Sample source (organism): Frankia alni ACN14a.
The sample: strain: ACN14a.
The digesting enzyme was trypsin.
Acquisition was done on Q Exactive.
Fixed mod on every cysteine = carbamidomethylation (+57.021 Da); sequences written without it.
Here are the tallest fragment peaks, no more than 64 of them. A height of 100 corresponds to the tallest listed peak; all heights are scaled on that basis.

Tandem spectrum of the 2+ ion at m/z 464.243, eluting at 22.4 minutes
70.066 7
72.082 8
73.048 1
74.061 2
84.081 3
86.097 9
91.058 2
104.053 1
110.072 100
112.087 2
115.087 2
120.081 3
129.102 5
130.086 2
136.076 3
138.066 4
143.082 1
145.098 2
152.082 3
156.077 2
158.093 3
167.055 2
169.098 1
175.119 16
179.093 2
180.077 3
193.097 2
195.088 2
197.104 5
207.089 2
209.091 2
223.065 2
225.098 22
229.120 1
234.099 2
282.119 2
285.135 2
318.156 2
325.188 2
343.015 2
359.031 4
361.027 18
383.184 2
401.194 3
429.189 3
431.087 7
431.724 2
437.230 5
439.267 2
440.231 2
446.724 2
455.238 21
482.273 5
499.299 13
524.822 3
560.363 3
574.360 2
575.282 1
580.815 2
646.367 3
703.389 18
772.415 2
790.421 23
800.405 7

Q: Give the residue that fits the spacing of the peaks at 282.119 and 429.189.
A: Delta = 147.070; match: phenylalanine (F) (residue mass 147.068).

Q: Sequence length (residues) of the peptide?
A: A total of 9 residues.

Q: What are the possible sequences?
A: HSGFPGGLR
Probability correct: 99%

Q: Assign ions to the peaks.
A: 70.066 immonium P | 86.097 immonium L/I | 110.072 immonium H | 112.087 immonium R-NH3 | 120.081 immonium F | 158.093 y1-NH3+ | 175.119 y1+ | 197.104 a2+ | 207.089 b2-H2O+ | 225.098 b2+ | 282.119 b3+ | 325.188 PGGL internal | 401.194 a4+ | 429.189 b4+ | 455.238 precursor-H2O++ | 482.273 y5-NH3+ | 499.299 y5+ | 646.367 y6+ | 703.389 y7+ | 772.415 y8-H2O+ | 790.421 y8+

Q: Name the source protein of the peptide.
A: Large ribosomal subunit protein uL13 (rplM, Q0RRN9), residues 64 to 72.